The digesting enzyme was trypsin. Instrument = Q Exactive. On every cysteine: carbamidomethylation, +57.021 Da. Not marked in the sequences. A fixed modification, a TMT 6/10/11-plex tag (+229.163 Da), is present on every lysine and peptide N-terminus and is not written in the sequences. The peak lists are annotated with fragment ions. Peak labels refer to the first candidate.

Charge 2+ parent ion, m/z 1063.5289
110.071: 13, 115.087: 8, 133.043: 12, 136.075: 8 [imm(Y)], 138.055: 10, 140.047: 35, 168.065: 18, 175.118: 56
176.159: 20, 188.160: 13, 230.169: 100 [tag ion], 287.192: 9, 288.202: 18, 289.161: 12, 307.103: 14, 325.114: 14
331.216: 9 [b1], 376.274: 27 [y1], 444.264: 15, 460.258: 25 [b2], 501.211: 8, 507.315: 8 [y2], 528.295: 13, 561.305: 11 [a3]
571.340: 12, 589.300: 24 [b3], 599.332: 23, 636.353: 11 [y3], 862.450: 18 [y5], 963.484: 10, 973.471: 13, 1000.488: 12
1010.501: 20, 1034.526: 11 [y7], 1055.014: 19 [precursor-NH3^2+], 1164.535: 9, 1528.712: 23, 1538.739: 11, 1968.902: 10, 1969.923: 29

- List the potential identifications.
  TEEPGWYATPEEMK [0.99]

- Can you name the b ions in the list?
  b1, b2 and b3.

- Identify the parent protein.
  Uncharacterized protein (NEMVEDRAFT_v1g206996, A7S577), residues 150 to 163.

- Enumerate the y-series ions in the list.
  y1, y2, y3, y5 and y7.